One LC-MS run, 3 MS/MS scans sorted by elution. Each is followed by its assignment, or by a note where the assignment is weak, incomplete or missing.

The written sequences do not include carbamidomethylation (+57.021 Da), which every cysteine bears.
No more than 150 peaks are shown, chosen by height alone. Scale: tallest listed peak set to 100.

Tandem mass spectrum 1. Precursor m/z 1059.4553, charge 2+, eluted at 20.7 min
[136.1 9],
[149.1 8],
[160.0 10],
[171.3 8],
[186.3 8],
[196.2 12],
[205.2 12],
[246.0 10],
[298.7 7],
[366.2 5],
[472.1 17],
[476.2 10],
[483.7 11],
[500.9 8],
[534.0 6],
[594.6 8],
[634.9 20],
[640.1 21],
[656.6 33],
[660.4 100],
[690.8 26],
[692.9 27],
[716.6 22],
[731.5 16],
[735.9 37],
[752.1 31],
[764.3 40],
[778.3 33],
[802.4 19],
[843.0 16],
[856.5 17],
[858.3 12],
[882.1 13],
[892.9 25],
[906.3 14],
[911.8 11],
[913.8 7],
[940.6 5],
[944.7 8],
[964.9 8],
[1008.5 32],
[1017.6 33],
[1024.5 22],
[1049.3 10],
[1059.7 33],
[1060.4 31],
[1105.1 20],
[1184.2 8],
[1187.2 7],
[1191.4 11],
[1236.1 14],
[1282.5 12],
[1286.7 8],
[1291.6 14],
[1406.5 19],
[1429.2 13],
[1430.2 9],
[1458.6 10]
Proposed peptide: none found

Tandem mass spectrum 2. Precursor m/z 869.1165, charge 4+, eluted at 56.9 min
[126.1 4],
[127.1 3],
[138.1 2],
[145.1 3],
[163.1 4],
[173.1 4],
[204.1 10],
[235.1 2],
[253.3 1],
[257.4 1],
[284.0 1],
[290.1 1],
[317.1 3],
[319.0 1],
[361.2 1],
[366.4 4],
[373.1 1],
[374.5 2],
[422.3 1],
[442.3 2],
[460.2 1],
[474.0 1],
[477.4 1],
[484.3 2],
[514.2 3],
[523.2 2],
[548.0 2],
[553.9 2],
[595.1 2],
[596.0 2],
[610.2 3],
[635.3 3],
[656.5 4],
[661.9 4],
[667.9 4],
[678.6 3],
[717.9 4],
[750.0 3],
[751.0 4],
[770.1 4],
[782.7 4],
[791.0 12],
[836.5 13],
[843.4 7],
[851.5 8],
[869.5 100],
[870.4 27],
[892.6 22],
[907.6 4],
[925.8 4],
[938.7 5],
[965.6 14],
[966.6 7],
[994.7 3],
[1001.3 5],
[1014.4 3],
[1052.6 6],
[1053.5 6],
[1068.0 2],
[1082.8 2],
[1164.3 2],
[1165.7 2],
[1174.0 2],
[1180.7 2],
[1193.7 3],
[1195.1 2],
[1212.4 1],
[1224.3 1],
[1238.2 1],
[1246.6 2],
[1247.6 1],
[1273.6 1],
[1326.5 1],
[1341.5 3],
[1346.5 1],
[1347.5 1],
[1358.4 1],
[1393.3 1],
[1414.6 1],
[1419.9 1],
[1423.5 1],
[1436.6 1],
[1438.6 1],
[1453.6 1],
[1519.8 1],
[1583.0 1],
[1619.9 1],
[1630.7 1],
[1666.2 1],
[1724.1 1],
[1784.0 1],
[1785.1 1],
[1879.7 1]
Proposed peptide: no reliable match

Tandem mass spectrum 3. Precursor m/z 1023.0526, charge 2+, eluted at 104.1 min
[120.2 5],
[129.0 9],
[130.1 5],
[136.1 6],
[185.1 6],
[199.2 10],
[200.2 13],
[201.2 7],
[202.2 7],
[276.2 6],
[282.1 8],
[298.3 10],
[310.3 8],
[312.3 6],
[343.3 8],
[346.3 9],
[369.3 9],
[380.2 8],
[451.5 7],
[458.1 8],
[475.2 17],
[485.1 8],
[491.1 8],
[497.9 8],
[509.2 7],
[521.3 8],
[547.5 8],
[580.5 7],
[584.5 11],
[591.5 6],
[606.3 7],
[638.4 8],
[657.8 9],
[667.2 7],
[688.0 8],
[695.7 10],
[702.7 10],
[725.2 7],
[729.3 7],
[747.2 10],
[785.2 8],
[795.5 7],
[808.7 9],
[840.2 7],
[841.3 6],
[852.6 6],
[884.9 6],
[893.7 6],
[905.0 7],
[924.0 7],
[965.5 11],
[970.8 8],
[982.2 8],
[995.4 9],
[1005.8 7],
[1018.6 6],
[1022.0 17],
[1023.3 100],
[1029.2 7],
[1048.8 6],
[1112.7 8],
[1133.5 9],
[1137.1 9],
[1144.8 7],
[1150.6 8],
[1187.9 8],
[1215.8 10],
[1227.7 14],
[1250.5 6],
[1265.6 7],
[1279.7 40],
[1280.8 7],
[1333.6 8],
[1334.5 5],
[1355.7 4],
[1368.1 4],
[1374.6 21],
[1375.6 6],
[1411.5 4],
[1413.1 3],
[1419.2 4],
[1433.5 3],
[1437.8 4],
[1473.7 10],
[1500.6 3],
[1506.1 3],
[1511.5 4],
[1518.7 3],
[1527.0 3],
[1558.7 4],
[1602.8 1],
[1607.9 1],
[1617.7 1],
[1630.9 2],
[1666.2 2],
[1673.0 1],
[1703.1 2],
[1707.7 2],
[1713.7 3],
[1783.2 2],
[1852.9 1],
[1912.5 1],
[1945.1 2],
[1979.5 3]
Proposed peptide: unknown

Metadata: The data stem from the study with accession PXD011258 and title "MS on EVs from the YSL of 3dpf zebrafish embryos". Species sampled: Danio rerio. The sample: material: extracellular vesicles. Proteolytic enzyme: trypsin. Instrument = LTQ Orbitrap; fragmentation = HCD. Fragment masses are of low resolution, good to about 0.5 m/z.